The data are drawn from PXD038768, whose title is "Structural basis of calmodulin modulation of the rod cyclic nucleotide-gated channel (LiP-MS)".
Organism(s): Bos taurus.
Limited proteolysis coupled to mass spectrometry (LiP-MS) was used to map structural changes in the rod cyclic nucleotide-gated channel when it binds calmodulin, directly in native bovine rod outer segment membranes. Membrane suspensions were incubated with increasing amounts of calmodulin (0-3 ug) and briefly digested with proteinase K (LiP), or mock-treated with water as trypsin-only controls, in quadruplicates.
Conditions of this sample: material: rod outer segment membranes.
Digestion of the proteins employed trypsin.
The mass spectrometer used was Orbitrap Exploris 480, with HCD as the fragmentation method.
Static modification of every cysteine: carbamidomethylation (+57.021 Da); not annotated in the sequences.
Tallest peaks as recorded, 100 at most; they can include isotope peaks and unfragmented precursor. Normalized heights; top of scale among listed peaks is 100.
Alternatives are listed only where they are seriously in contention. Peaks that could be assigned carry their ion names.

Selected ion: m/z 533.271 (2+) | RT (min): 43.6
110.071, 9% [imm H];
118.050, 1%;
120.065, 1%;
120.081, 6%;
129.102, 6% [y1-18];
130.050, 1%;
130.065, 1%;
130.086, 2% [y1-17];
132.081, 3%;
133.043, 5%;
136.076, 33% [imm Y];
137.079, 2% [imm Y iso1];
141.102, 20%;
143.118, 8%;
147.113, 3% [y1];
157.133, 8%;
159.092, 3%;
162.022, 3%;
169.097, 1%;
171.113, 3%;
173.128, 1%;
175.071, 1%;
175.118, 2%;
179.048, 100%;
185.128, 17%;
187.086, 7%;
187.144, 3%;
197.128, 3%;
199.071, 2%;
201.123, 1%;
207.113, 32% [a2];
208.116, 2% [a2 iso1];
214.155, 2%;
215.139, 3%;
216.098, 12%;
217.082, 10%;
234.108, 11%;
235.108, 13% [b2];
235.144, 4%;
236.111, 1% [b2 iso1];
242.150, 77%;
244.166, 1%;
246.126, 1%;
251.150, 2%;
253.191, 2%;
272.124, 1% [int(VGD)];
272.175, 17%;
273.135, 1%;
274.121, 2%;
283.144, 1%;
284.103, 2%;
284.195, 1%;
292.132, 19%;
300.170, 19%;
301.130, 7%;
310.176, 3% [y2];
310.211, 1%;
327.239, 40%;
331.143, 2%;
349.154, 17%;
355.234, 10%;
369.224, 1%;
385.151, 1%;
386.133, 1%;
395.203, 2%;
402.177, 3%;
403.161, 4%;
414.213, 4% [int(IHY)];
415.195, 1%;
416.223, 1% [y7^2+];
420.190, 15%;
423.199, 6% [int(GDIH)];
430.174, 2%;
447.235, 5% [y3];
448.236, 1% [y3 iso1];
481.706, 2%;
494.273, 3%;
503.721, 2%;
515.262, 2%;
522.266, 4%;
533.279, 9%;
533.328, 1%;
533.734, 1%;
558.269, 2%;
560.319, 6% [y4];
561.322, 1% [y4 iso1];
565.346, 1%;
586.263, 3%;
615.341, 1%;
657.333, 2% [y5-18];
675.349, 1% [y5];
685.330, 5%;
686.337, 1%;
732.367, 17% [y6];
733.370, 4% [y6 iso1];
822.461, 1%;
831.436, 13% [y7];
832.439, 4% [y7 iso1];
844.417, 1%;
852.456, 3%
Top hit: AYVGDIHYK
Est. probability: 98%
Chemical formula: C50H72N12O14; Monoisotopic mass: 1064.5291 Da; Intensity explained: 25%; Bonds covered: 7 of 8; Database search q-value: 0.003; Protein: Calcium-transporting ATPase (ATP2B2, A0AAA9TEJ1); Termini: one end was not made by the enzyme; Order not fixed by the main ion series: A1-Y2